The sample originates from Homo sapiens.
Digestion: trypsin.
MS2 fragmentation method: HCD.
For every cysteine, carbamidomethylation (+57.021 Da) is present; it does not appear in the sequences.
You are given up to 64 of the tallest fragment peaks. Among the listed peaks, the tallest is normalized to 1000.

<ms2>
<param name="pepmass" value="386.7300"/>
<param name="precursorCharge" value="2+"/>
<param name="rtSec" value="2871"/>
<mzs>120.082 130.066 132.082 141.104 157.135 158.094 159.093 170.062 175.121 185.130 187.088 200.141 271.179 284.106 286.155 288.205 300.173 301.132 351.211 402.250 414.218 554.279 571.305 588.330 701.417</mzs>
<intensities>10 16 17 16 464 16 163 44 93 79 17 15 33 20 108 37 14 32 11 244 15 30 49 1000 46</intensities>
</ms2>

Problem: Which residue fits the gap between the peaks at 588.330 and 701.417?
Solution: The spacing comes out at 113.087. That corresponds to leucine or isoleucine (L/I), residue mass 113.084.

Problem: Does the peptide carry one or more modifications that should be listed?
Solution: No, none.

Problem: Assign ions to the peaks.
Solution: 175.12 = y1; 288.21 = y2; 402.25 = y3; 588.33 = y4; 701.42 = y5; 351.21 = y5++; 185.13 = b2; 158.09 = y1-NH3; 271.18 = y2-NH3; 571.31 = y4-NH3; 286.16 = y4-NH3++; 157.14 = a2; 300.17 = LW internal; 301.13 = WN internal; 414.22 = LWN internal; 159.09 = immonium W

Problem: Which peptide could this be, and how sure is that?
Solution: ALWNLR [99%]

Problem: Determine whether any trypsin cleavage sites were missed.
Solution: The peptide contains none.